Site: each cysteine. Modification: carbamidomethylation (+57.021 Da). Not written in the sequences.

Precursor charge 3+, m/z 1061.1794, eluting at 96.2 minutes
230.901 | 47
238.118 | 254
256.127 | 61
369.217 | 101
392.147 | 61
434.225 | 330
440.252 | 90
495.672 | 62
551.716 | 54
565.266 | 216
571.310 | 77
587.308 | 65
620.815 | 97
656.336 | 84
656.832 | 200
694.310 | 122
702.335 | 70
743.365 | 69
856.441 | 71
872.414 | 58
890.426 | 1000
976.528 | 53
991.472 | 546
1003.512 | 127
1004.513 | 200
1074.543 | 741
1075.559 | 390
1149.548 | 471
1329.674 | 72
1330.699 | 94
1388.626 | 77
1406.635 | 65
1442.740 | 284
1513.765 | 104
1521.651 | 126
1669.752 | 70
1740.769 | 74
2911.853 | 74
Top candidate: KAELEGDIFAPSAIAFDEQSATPVEMSAEK
How sure: confident
Chemical formula: C139H217N33O50S
Monoisotopic mass: 3180.5173 Da
Bond coverage: 16 of 29
Species: Bacillus subtilis
Order not shown by the fragments: K1-E5, G6-D7, P11-A13, E18-Q19, S20-A21, P23-V24, S27-K30
Interpreted peaks:
230.901 | 47 "unknown"
238.118 | 254 "int. APS-H2O"
256.127 | 61 "int. APS"
369.217 | 101 "int. PSAI"
392.147 | 61 "int. FDE"
434.225 | 330 "y(4)"
440.252 | 90 "int. PSAIA"
495.672 | 62 "unknown"
551.716 | 54 "unknown"
565.266 | 216 "y(5)"
571.310 | 77 "b(5)"
587.308 | 65 "unknown"
620.815 | 97 "b(12)-H2O 2+"
656.336 | 84 "b(13)-H2O 2+"
656.832 | 200 "b(13)-NH3 2+"
694.310 | 122 "y(6)"
702.335 | 70 "unknown"
743.365 | 69 "b(7)"
856.441 | 71 "b(8)"
872.414 | 58 "y(8)-H2O"
890.426 | 1000 "y(8)"
976.528 | 53 "unknown"
991.472 | 546 "y(9)"
1003.512 | 127 "b(9)"
1004.513 | 200 "unknown"
1074.543 | 741 "b(10)"
1075.559 | 390 "unknown"
1149.548 | 471 "y(11)"
1329.674 | 72 "b(13)"
1330.699 | 94 "unknown"
1388.626 | 77 "y(13)-H2O"
1406.635 | 65 "y(13)"
1442.740 | 284 "b(14)"
1513.765 | 104 "b(15)"
1521.651 | 126 "y(14)"
1669.752 | 70 "unknown"
1740.769 | 74 "unknown"
2911.853 | 74 "unknown"

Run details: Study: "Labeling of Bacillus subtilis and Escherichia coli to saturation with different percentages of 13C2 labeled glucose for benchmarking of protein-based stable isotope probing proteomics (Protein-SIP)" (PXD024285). Species in the dataset: Escherichia coli and Bacillus subtilis subsp. subtilis 6051-HGW. Recorded for this sample: strain: ATCC 6051; material: cells; medium: Bacillus minimal medium with glucose; treatment: glucose-2-13C labeling; dose: 0% 13C2 glucose (natural abundance). Proteins were subjected to digestion with trypsin. Mass spectrometer Q Exactive Plus, fragmentation HCD.